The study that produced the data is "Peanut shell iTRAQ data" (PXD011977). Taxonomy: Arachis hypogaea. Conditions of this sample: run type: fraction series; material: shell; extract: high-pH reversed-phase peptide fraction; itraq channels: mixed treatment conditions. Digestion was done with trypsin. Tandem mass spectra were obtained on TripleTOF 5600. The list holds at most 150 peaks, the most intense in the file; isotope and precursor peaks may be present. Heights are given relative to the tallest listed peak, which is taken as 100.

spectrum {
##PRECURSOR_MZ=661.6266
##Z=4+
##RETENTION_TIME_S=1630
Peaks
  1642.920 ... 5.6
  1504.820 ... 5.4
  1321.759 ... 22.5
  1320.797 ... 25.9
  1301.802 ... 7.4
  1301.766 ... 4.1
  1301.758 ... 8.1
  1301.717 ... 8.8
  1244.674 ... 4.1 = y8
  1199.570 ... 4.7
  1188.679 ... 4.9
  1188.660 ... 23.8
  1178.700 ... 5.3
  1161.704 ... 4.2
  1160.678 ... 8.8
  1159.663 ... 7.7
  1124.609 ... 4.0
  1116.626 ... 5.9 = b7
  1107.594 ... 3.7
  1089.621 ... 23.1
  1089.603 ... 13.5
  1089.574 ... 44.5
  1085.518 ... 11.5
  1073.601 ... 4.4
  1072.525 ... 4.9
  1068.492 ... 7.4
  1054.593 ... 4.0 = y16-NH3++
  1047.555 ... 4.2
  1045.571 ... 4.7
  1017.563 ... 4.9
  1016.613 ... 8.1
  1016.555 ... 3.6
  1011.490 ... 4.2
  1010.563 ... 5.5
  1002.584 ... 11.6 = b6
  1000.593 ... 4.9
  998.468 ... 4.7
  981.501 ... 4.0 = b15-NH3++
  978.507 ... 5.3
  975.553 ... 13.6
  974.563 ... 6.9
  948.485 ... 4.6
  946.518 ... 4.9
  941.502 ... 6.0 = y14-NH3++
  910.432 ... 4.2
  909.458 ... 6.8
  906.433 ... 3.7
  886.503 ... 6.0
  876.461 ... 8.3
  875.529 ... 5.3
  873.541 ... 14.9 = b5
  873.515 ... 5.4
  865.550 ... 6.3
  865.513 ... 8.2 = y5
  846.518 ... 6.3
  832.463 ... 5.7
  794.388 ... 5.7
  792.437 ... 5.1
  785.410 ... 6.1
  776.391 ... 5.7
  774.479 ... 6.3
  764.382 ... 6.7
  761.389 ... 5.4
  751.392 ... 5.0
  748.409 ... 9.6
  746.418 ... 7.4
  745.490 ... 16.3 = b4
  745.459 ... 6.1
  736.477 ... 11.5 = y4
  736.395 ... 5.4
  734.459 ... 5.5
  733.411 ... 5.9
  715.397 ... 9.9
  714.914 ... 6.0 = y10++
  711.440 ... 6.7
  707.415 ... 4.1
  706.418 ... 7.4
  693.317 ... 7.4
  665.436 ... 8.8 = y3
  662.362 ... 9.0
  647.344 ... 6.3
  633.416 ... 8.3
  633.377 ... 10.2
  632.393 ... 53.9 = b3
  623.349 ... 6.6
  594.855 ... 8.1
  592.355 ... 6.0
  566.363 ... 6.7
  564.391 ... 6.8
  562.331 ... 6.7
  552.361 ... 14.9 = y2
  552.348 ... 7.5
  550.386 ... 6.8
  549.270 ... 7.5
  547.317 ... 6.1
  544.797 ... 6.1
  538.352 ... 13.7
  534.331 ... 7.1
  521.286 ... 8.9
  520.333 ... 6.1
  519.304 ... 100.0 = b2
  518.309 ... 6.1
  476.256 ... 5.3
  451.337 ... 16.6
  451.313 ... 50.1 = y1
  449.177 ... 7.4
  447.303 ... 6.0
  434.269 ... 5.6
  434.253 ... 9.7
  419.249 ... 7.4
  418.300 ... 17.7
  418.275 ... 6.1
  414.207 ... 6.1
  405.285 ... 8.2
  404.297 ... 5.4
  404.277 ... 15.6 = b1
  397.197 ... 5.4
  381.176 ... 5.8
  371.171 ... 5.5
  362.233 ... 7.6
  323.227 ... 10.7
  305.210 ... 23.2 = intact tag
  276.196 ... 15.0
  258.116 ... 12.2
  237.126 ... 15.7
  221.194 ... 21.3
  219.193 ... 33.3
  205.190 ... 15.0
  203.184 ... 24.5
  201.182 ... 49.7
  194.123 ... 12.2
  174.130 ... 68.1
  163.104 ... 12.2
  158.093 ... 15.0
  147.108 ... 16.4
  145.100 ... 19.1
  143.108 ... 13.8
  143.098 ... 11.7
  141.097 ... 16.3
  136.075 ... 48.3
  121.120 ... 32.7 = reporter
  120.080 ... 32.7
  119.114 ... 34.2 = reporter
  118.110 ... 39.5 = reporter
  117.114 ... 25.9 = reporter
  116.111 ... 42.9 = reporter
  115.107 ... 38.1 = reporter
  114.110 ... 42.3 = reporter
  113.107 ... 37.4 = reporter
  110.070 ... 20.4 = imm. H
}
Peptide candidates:
* [iTRAQ8plex]-VDLIQENVAINQHEAITK[iTRAQ8plex] (confident)
Modifications: an iTRAQ 8-plex tag on the N-terminus and an iTRAQ 8-plex tag on K18
Elemental formula: C102[13C]14H195N31[15N]2O36
Precursor error: -3.0 ppm
Matched intensity: 35%
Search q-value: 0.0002
Observed mass: 2642.477 Da
Order taken from the database: A9-I10, N11-H13